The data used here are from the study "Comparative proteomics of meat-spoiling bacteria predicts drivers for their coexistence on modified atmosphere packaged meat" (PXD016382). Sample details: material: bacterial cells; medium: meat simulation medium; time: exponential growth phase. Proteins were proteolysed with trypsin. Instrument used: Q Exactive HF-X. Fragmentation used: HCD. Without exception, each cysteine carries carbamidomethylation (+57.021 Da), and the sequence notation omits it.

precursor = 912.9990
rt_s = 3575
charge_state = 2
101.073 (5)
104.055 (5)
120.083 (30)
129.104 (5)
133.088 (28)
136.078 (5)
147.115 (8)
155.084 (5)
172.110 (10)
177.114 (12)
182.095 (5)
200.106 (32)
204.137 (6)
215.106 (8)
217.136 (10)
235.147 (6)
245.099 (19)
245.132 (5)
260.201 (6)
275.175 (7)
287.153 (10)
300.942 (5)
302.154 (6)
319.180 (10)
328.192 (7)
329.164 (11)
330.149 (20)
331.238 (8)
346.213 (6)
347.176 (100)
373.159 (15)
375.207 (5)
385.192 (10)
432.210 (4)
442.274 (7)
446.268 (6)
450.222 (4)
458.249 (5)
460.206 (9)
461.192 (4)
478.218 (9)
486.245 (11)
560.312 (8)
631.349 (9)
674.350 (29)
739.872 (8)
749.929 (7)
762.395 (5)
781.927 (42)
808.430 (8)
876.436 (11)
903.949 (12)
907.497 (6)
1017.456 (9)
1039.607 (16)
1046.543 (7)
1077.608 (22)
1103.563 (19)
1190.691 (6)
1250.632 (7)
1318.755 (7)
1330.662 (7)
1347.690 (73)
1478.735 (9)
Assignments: 147.115: y1 +K, 204.137: y2 +G, 275.175: y3 +A, 346.213: y4 +A, 808.430: y8, 907.497: y9 +V, 1077.608: y11 +GL, 1190.691: y12 +I, 1318.755: y13 +Q, 781.927: y15²⁺ +PM[+15.9949], 129.104: y1-H2O, 442.274: y5-NH3, 749.929: y15-CH4SO²⁺, 245.132: b2-H2O, 235.147: a2, 101.073: imm. Q, 104.055: imm. M, 136.078: imm. Y
ID: VYPM[+15.9949]QIGLVYDALAAGK (confidence 0.99)
Modifications: oxidation on M4
Formula: C84H133N19O24S
Calculated mass: 1823.9492 Da
Mass error: +18.8 ppm
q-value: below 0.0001
Order not shown by the fragments: V1-Y2, P3-M4, G7-L8, Y10-L13